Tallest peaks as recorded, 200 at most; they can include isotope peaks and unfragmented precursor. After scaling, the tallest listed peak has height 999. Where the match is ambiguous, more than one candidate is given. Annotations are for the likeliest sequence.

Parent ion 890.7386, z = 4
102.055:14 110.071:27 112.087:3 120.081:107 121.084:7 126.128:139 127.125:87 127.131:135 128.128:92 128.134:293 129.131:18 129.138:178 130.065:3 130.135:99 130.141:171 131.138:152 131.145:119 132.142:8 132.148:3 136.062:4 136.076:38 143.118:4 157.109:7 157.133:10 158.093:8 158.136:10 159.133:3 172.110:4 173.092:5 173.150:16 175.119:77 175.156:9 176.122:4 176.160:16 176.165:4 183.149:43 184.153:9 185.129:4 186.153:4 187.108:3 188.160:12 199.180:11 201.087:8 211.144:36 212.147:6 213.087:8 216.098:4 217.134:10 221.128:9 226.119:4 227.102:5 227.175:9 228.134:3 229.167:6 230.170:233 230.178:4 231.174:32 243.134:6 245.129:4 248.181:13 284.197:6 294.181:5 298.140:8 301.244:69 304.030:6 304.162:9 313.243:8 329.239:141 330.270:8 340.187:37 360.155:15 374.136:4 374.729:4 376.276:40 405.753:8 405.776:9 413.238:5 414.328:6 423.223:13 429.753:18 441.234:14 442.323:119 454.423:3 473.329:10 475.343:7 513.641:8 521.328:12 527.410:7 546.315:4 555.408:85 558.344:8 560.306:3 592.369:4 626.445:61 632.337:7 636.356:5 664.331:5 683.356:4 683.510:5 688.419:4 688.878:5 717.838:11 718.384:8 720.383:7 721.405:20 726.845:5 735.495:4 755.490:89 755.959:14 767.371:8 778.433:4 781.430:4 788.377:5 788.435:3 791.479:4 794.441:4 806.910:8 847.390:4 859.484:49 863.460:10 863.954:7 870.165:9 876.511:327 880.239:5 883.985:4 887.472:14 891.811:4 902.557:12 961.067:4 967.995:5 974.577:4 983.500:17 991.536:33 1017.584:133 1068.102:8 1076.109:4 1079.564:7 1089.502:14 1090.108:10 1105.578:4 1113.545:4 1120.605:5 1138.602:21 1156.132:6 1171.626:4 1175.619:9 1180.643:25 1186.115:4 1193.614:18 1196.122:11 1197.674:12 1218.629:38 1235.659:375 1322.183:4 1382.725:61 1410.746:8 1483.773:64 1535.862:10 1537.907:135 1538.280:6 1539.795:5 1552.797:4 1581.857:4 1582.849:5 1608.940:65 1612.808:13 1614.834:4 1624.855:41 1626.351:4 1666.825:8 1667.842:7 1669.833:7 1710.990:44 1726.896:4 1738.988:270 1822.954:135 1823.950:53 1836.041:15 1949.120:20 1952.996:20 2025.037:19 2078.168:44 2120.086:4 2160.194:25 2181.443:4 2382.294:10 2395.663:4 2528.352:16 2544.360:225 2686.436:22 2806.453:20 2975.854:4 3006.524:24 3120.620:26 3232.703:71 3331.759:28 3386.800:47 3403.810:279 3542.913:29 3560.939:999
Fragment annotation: 175.119 -> y1, 304.162 -> y2, 374.729 -> y4^2, 876.511 -> y5, 991.536 -> y6, 1138.602 -> y7, 1235.659 -> y8, 1382.725 -> y9, 1483.773 -> y10, 1612.808 -> y11, 806.910 -> y11^2, 863.460 -> y12^2, 1822.954 -> y13, 329.239 -> b1, 442.323 -> b2, 555.408 -> b3, 626.445 -> b4, 755.490 -> b5, 902.557 -> b6, 1017.584 -> b7, 1180.643 -> b8, 1537.907 -> b9, 1608.940 -> b10, 157.109 -> y1-H2O, 158.093 -> y1-NH3, 859.484 -> y5-NH3, 429.753 -> y5-H2O^2, 1120.605 -> y7-H2O, 1218.629 -> y8-NH3, 683.356 -> y9-NH3^2, 967.995 -> y14-NH3^2, 2160.194 -> b15-H2O, 301.244 -> a1, 414.328 -> a2, 527.410 -> a3, 157.133 -> int LA-CO, 173.092 -> int AE-CO, 183.149 -> int PL-CO, 185.129 -> int LA, 199.180 -> int IL-CO, 201.087 -> int AE, 211.144 -> int PL, 216.098 -> int QS, 217.134 -> int FP-CO, 227.102 -> int EP, 227.175 -> int IL, 243.134 -> int LE, 245.129 -> int FP, 298.140 -> int AEP, 340.187 -> int EPL, 360.155 -> int PFD, 441.234 -> int PLET, 521.328 -> int YK(tmt), 558.344 -> int K(tmt)AE, 592.369 -> int YK(tmt)A, 636.356 -> int DYK(tmt), 721.405 -> int YK(tmt)AE, 102.055 -> imm. E, 112.087 -> imm. R-NH3, 120.081 -> imm. F, 136.076 -> imm. Y, 230.170 -> intact tag, 126.128 -> reporter, 127.125 -> reporter, 127.131 -> reporter, 128.128 -> reporter, 128.134 -> reporter, 129.131 -> reporter, 129.138 -> reporter, 130.135 -> reporter, 130.141 -> reporter, 131.138 -> reporter, 131.145 -> reporter, 121.084 -> imm. F isotope, 132.142 -> reporter isotope, 132.148 -> reporter isotope, 176.122 -> y1 isotope, 184.153 -> int PL-CO isotope, 212.147 -> int PL isotope, 231.174 -> intact tag isotope, 1823.950 -> y13 isotope
Ranked matches:
1) (tmt)-VILAEFDYK(tmt)AEPLETFPFDQSK(tmt)ER (confidence 0.99)
Theoretical neutral mass: 3558.9219 Da; Error: +1.0 ppm; Share of listed intensity explained: 60%; Backbone bonds with an ion: 22 of 23; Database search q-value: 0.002; From protein: Sulfide:quinone oxidoreductase, mitochondrial (SQOR, Q9Y6N5); Species: Homo sapiens

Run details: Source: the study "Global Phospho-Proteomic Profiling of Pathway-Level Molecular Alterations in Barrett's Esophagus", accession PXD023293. Species: Homo sapiens. Sample conditions: material: esophageal biopsy; multiplexed: Barrett's esophagus, paired adjacent normal and non-Barrett's control biopsies. Proteolysis: trypsin. Acquired on Q Exactive HF-X. These are deconvoluted peaks, so an ion of higher charge, the precursor included, can appear at its 1+ m/z.